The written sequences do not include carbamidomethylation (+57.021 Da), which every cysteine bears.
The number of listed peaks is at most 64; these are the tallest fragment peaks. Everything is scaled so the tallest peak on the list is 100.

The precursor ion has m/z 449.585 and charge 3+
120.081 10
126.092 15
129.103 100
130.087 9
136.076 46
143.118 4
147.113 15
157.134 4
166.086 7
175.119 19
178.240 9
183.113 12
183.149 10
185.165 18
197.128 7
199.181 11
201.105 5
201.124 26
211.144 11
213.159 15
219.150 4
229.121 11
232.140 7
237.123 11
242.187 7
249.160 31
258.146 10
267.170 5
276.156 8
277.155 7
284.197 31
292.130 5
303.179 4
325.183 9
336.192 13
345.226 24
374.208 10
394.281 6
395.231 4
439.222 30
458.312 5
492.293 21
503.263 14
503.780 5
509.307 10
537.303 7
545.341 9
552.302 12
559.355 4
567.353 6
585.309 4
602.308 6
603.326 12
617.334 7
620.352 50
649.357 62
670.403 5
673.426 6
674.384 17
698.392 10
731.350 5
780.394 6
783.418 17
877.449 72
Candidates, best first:
- LDLKPMPLYEK | confident, 99%
PTMs: none
Monoisotopic mass: 1345.7316 Da
Intensity explained: 47%
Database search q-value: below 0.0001
Precursor neutral mass: 1345.733 Da
Stretches of unproven order: L3-K4
Matched peaks:
129.103 y(1)-H2O
130.087 y(1)-NH3
136.076 imm. Y
147.113 y(1)
201.124 a(2)
229.121 b(2)
258.146 y(2)-H2O
276.156 y(2)
325.183 y(5)++
374.208 int. PLY
439.222 y(3)
552.302 y(4)
567.353 b(5)
617.334 y(10)++
649.357 y(5)
698.392 b(6)
731.350 int. PMPLYE
780.394 y(6)
877.449 y(7)
Another precursor seems to contribute: LYQFGIR [z=2] - y(1) 175.119, b(2) 277.155, y(3) 345.226, y(4) 492.293, y(5) 620.352, y(6) 783.418

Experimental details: The analysed material came from Moorella thermoacetica ATCC 39073. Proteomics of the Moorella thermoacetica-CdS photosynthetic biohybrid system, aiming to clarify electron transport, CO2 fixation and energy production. Experimental condition: strain: ATCC 39073. The digest was prepared with trypsin. MS2 spectra: HCD, acquired on Orbitrap Fusion Lumos.